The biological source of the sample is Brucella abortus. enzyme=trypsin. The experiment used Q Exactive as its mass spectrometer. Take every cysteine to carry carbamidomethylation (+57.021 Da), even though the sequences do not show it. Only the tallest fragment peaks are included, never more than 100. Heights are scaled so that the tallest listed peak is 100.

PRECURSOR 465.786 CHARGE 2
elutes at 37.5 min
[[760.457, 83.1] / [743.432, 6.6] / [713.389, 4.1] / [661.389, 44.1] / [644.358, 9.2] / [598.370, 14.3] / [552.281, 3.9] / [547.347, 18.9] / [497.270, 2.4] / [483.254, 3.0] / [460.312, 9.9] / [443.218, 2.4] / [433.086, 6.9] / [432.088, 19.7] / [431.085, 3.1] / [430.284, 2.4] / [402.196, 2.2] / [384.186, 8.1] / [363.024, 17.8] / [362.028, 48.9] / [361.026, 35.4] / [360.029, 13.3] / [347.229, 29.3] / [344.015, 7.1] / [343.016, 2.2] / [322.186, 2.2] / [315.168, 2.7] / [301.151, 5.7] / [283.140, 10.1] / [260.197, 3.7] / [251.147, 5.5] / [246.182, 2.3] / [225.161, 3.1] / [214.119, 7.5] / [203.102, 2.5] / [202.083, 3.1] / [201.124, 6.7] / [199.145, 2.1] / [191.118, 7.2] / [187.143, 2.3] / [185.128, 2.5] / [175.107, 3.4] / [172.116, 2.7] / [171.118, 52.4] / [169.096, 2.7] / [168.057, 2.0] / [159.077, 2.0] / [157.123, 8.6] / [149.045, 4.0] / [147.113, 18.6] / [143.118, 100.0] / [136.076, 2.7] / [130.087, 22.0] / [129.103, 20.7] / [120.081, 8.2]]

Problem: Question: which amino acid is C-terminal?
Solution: Lysine [K].

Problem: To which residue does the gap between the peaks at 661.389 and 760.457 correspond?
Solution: A gap of 99.068 fits valine (V), residue mass 99.068.

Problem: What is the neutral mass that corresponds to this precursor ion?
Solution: Neutral mass = 2 × (m/z − 1.00728) = 929.557 Da.

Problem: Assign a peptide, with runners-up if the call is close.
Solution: AVVNSISLK
ID confidence: confident, 99%
Could also be: none

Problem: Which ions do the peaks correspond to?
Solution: 129.103 -> y1-H2O | 130.087 -> y1-NH3 | 143.118 -> a2 | 147.113 -> y1 | 199.145 -> internal-VV | 201.124 -> internal-SI | 202.083 -> internal-NS | 214.119 -> internal-VN | 260.197 -> y2 | 283.140 -> internal-VNS-H2O | 301.151 -> internal-VNS | 315.168 -> internal-NSI | 347.229 -> y3 | 402.196 -> internal-NSIS | 460.312 -> y4 | 547.347 -> y5 | 644.358 -> y6-NH3 | 661.389 -> y6 | 743.432 -> y7-NH3 | 760.457 -> y7

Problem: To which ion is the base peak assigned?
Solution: The ion a2 accounts for m/z 143.118: the first 2 residues (AV), charge 1+, minus CO.

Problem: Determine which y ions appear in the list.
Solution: y1, y2, y3, y4, y5, y6 and y7.